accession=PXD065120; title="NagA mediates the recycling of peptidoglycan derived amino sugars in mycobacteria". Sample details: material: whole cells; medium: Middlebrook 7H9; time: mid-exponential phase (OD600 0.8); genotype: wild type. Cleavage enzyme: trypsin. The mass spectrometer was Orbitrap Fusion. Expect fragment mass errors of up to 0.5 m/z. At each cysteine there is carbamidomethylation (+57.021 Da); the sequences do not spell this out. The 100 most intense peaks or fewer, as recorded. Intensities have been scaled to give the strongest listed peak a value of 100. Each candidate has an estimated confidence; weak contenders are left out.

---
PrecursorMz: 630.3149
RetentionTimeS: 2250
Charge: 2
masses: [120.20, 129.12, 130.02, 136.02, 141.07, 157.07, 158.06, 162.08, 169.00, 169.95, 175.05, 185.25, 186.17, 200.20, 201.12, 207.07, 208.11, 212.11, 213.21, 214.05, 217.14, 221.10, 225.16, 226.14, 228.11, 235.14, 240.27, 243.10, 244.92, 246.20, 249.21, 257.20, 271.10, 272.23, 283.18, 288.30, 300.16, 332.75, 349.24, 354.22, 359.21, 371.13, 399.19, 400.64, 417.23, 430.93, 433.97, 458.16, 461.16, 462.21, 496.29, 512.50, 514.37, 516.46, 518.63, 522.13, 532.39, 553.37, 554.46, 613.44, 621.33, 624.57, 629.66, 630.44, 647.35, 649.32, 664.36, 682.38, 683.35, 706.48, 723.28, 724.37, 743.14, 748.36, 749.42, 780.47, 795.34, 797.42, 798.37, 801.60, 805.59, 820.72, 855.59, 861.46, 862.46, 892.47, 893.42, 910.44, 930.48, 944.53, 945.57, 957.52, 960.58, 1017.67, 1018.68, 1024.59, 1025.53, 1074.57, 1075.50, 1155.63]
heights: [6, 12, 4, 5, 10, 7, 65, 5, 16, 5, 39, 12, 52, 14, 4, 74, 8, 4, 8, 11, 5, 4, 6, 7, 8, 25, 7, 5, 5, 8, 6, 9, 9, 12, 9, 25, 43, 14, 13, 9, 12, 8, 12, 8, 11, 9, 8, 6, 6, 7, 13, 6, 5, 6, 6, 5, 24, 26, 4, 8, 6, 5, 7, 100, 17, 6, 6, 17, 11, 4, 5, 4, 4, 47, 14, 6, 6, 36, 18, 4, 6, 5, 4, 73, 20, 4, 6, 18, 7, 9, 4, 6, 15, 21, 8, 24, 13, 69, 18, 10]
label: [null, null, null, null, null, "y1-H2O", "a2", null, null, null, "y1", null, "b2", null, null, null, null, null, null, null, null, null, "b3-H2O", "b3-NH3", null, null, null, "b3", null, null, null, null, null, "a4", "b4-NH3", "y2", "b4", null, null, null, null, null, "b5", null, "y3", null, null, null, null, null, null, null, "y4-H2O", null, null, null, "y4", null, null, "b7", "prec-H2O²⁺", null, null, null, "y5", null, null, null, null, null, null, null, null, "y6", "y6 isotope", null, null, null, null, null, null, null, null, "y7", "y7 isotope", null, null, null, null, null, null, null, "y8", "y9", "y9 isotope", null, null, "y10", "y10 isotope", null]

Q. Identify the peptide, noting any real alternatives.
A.
- NAGGVITDDEIR [99%]